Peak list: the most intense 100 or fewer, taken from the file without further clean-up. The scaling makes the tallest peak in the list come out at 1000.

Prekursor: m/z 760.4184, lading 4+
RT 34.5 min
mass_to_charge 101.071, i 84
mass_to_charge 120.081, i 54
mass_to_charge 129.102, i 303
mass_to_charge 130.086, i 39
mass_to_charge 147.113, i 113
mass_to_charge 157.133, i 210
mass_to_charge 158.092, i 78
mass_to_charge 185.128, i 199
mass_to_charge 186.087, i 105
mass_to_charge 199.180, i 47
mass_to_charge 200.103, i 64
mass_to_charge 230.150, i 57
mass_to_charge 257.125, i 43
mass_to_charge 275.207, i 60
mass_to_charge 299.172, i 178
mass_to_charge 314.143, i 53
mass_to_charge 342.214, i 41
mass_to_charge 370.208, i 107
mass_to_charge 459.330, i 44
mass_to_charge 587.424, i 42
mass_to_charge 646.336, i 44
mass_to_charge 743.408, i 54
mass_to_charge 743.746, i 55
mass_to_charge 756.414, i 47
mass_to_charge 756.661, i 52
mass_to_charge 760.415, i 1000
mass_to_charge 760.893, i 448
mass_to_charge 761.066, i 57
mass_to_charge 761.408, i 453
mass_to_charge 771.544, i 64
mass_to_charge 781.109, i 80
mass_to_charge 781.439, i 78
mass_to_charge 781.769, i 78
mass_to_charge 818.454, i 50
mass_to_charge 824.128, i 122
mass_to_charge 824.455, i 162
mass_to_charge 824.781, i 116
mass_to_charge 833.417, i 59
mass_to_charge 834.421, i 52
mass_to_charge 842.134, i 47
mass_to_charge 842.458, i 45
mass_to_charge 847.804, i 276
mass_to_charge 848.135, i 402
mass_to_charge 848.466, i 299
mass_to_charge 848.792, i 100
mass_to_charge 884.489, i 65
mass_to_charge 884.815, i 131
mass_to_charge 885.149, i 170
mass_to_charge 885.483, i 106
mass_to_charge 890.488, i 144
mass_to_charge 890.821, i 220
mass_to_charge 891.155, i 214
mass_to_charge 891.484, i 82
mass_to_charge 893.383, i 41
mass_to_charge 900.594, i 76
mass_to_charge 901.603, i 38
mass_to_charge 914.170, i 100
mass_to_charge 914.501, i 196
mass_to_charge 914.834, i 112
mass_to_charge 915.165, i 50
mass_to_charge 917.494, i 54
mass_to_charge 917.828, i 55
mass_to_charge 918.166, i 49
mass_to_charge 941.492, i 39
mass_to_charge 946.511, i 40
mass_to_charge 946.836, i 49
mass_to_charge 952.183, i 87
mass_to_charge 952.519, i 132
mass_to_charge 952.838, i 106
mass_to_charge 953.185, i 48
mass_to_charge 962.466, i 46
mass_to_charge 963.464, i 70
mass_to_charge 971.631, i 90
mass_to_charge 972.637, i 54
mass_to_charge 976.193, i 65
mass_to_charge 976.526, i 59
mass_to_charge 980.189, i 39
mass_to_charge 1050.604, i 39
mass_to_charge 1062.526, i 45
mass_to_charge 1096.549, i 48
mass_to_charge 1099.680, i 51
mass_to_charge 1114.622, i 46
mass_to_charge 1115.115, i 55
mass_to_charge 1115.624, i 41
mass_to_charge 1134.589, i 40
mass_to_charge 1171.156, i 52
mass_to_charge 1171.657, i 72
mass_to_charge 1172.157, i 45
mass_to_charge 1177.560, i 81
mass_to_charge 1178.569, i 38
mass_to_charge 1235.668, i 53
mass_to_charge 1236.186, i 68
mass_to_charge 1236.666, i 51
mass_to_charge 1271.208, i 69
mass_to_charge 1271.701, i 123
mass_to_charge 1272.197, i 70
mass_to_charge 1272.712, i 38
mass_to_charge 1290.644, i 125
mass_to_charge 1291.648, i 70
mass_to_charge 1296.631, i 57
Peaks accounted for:
precursor++++ 760.42
y23+++ iso1 848.14
y1-H2O+ 129.10
y23+++ iso2 848.47
y23+++ 847.80
y24+++ iso1 890.82
y24+++ iso2 891.16
a2+ 157.13
b2+ 185.13
y25+++ iso1 914.50
b3+ 299.17
y24+++ 890.49
y26+++ iso1 952.52
y23++ iso1 1271.70
y22+++ 824.13
y1+ 147.11
y25+++ iso2 914.83
b4+ 370.21
int AN 186.09
y25+++ 914.17
y23+++ iso3 848.79
y9+ 971.63
y26+++ 952.18
imm. Q 101.07
y24+++ iso3 891.48
y21+++ 781.11
int AN-CO 158.09
y21+++ iso2 781.77
y21+++ iso1 781.44
y8+ 900.59
y21++ iso1 1171.66
y23++ iso2 1272.20
y23++ 1271.21
int AQ 200.10
y7+ 771.54
y2+ 275.21
y20++ iso1 1115.12
y20+++ iso1 743.75
y20+++ 743.41
y9+ iso1 972.64
y22++ 1235.67
y21++ 1171.16
y10+ 1099.68
y25+++ iso3 915.17
y20++ 1114.62
y21++ iso2 1172.16
y4+ 459.33
int ANA 257.13
y5+ 587.42
a4+ 342.21
y20++ iso2 1115.62
y1-NH3+ 130.09
y8+ iso1 901.60
Sequences that fit: {"LANAQAELEQARLDVSTEQAEALKAIKK": 0.99}
Modified residues: none
Chemical formula: C130H224N38O45
Calculated monoisotopic mass: 3037.6408 Da
Explained intensity: 64%
Cleavages seen: 15 of 27
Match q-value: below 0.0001
Protein match: Efflux transporter, RND family, MFP subunit (Amuc_1939, B2UNN6)
Protein positions: 116-143
Organism: Akkermansia muciniphila

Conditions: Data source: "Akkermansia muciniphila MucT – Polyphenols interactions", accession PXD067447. The sample material stems from Akkermansia muciniphila ATCC BAA-835. Experimental condition: strain: MucT (ATCC BAA-835); material: cells; medium: basal medium; treatment: vehicle control; time: 21 h. Proteins were digested with trypsin. How were the spectra acquired? On Orbitrap Exploris 480, using HCD.